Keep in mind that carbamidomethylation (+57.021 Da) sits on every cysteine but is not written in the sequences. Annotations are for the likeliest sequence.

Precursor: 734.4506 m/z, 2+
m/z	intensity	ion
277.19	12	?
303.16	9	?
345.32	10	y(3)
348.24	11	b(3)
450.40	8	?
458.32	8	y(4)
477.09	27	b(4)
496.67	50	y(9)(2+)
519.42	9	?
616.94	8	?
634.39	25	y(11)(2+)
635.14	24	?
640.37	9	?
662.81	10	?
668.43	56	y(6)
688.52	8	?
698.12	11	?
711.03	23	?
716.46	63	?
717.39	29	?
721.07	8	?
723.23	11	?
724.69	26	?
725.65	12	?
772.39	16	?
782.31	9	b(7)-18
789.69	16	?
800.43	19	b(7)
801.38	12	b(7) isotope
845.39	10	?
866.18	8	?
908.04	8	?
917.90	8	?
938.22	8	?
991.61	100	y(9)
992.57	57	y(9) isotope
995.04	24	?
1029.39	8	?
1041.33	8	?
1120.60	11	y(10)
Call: SLFEPLLPLILGR, probability 99%
Elemental formula: C71H118N16O17
Calculated monoisotopic mass: 1466.8861 Da
Bonds covered: 6 of 12
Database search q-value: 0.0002
Protein match: Enoyl reductase (ER) domain-containing protein (KP509_03G028300, A0A8T2UYE3)
Position in protein: 85-97
Taxon: Ceratopteris richardii
Order not fixed by the main ion series: S1-L2, P5-L7, P8-L9, L11-R13

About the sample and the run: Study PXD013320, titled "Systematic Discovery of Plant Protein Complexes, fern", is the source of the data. In terms of species, the sample is from Ceratopteris richardii. The sample: run type: fraction series; material: frond extract; extract: native extract, size exclusion chromatography. enzyme=trypsin. Instrument = Orbitrap Fusion. Fragment m/z values are accurate only to about 0.5.